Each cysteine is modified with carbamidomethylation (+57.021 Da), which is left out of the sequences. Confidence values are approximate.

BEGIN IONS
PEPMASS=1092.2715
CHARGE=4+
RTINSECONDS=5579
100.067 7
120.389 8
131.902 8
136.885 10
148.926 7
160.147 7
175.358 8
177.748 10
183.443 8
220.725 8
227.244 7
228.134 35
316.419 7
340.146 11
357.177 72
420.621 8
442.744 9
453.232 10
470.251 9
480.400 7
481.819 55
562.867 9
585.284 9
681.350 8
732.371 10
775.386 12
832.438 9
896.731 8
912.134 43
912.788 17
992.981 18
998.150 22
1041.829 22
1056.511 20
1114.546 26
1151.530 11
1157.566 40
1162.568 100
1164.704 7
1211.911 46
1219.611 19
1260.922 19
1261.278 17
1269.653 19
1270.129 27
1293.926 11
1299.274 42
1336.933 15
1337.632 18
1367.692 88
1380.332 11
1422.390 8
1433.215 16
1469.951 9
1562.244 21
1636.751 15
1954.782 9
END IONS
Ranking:
- LNEIDFYEAFMEEPVTIPDKPNSEEEIVN(deam)FVEEHRR, probability 25%
- LNEIDFYEAFMEEPVTIPDKPN(deam)SEEEIVNFVEEHRR, probability 20%
- LNEIDFYEAFMEEPVTIPDKPNSEEEIVNFVEEHRR picked at isotope +1, probability 15%
Observed mass: 4365.057 Da
Peaks accounted for under the best match: y16++ 992.981; y18++ 1114.546; y20++ 1219.611; y21++ 1270.129; y31+++ 1261.278; y34+++ 1380.332; b2 228.134; b3 357.177; b5 585.284; b6 732.371; b3-NH3 340.146; b4-NH3 453.232

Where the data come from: The sample comes from Homo sapiens. Proteolytic enzyme: trypsin. Fragmentation was carried out by HCD.